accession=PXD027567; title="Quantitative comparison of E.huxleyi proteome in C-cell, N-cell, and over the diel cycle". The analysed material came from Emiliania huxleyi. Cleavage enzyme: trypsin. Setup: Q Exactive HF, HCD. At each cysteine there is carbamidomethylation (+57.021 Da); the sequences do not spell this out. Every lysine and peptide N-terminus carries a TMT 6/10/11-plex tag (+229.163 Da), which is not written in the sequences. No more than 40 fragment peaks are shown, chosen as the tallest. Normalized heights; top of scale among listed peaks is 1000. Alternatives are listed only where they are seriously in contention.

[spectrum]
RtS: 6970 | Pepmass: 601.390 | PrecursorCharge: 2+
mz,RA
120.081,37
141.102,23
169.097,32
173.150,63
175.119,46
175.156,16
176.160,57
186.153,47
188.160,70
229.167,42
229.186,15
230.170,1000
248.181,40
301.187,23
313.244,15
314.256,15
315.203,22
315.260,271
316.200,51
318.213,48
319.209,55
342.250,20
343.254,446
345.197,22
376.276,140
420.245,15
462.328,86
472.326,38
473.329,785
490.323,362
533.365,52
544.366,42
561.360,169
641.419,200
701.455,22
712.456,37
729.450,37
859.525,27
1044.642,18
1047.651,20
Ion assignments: {"376.276": "y1", "473.329": "y2", "544.366": "y3", "641.419": "y4", "712.456": "y5", "859.525": "y6", "343.254": "b1", "490.323": "b2", "561.360": "b3", "729.450": "b5", "315.260": "a1", "462.328": "a2", "533.365": "a3", "701.455": "a5", "141.102": "int AP-28", "169.097": "int AP", "120.081": "Imm-F", "230.170": "intact tag"}
Leading candidate: LFAPAPK, probability 0.99
Elemental formula: C53[13C]8H98N10[15N]2O12; Calculated monoisotopic mass: 1200.7636 Da; Matched intensity: 83%; Cleavages seen: 6 of 6; Residues whose order the peaks leave open: none